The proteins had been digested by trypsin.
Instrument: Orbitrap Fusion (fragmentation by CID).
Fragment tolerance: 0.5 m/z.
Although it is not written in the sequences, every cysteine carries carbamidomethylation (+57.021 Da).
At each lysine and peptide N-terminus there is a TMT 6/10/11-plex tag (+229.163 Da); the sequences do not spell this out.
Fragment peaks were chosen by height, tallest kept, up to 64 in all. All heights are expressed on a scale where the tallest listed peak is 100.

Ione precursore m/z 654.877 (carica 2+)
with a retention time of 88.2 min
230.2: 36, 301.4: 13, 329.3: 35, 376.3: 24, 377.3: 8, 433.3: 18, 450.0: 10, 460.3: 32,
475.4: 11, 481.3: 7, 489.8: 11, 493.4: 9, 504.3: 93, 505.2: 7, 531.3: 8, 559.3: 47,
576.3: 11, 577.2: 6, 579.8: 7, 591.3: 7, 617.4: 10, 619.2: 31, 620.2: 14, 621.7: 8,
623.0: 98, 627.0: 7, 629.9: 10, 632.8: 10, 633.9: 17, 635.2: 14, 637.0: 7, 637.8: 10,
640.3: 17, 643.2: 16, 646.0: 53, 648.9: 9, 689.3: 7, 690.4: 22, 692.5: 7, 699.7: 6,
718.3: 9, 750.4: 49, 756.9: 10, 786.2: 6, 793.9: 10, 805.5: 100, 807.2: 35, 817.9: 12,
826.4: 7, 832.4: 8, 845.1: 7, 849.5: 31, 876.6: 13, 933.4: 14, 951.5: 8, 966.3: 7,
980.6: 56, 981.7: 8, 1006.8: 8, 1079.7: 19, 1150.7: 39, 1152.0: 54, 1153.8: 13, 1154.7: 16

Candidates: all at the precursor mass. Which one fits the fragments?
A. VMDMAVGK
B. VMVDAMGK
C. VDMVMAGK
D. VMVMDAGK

Chosen: D (VMVMDAGK). Totals of matched b and y ions: 8 for A, 11 for B, 9 for C and 14 for D.

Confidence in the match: 0.99
What each peak is:
  376.3 y1
  433.3 y2
  504.3 y3
  619.2 y4
  750.4 y5
  849.5 y6
  980.6 y7
  329.3 b1
  460.3 b2
  559.3 b3
  690.4 b4
  805.5 b5
  876.6 b6
  933.4 b7
  832.4 y6-NH3
  531.3 a3
  646.0 p-H2O^2
  377.3 y1 13C
  505.2 y3 13C
  620.2 y4 13C
  981.7 y7 13C